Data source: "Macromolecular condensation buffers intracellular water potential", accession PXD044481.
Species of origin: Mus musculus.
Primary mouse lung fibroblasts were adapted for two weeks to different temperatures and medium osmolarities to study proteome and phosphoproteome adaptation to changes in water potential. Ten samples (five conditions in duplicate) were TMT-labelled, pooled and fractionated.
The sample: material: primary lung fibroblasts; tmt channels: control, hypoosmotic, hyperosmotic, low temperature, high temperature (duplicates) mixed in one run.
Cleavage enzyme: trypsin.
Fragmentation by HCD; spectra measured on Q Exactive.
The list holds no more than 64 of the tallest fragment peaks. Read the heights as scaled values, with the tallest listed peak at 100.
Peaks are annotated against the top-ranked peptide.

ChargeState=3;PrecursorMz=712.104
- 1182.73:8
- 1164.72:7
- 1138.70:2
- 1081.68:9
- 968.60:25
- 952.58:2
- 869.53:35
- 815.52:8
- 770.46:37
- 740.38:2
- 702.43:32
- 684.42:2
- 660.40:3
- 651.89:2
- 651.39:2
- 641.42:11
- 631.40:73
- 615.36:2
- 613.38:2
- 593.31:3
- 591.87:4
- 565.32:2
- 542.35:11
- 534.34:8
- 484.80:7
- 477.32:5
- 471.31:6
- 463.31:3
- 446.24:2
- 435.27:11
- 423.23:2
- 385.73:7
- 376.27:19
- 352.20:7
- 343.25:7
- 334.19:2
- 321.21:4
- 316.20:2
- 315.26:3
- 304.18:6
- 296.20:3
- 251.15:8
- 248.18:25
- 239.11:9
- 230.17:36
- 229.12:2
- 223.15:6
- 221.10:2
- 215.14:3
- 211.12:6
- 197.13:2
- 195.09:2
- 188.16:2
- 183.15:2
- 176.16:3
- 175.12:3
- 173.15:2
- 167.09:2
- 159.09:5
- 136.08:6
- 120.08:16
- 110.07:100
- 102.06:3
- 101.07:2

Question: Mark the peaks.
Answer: y1 +K(tmt) 376.27 | y2 +T 477.32 | y3 +G 534.34 | y4 +P 631.40 | y4++ 316.20 | y5 +A 702.43 | y6 +L 815.52 | y7 +H 952.58 | b1 +(tmt)-L 343.25 | b2 +Q 471.31 | b3 +A 542.35 | b4 +V 641.42 | b5 +E 770.46 | b6 +V 869.53 | b7 +V 968.60 | b8 +I 1081.68 | b9 +T 1182.73 | b10++ +H 660.40 | y4-H2O 613.38 | y5-H2O 684.42 | b9-H2O 1164.72 | b10-H2O++ 651.39 | a1 315.26 | internal IT-H2O 197.13 | internal TH-CO 211.12 | internal IT 215.14 | internal TH-H2O 221.10 | internal HL-CO 223.15 | internal VE 229.12 | internal TH 239.11 | internal HL 251.15 | internal ITH-H2O 334.19 | internal ITH 352.20 | internal THLA 423.23 | imm. Q 101.07 | imm. E 102.06 | imm. H 110.07 | intact tag 230.17 | b10-H2O++ 13C 651.89

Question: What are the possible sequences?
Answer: (tmt)-LQAVEVVITHLAPGTK(tmt)
P(correct): 99%
Other possibilities: none in contention

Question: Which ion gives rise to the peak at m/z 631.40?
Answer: At m/z 631.40: y4, corresponding to the last 4 residues (PGTK), charge 1+.

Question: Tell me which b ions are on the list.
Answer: b1, b2, b3, b4, b5, b6, b7, b8, b9 and b10.

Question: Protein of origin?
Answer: Calcium-regulated heat stable protein 1 (Carhsp1, Q9CR86), residues 122 to 137.